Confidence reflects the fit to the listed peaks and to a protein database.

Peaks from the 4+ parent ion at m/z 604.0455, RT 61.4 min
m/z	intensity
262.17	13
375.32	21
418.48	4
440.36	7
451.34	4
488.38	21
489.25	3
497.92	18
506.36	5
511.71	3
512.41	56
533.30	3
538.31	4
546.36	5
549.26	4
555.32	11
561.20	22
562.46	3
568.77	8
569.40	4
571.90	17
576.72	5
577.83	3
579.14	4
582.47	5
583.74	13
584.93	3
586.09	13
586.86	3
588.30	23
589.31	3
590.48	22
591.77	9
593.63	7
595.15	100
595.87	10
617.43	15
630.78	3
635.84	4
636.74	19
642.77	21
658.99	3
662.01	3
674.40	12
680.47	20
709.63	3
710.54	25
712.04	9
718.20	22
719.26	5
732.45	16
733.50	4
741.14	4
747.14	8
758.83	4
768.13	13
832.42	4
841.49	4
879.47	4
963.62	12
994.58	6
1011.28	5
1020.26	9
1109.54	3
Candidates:
  (tmtpro)-LQPHDGAPSPDDM(ox)DELLSR (high)
Modifications: a TMTpro tag on the N-terminus and oxidation on M13
Precursor mass error: -1.0 ppm
Precursor neutral mass: 2412.153 Da
Assigned peaks: y2+ (262.17) | y3+ (375.32) | b1+ (418.48) | y7++ (440.36) | y4+ (488.38) | y4+ M+1 (489.25) | y8++ (497.92) | b7++ (512.41) | y9++ (555.32) | b8++ (561.20) | y5+ (617.43) | b11++ (710.54) | y6+ (732.45) | y6+ M+1 (733.50) | b12++ (768.13) | b13++ (841.49) | y7+ (879.47) | b15++ (963.62) | y8+ (994.58) | b16++ (1020.26) | y9+ (1109.54)

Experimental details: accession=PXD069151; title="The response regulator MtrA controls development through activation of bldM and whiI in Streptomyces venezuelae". The sample derives from Streptomyces venezuelae. The study asks how the response regulator MtrA controls development in Streptomyces venezuelae, whose deletion mutant is bald on R2YE but sporulates on MYM agar. Wild-type and mtrA deletion strains were grown on MYM or R2YE (without glucose) agar and compared by TMT-multiplexed proteomics. Experimental condition: strain: NRRL B-65442; material: mycelium from agar colonies; time: 5 days; mixed channels: wild type and mtrA deletion, each on MYM agar and R2YE agar; genome: NZ_CP018074.1. The digesting enzyme was trypsin. How were the spectra acquired? On Orbitrap Eclipse, using CID. Fragment tolerance: 0.5 m/z.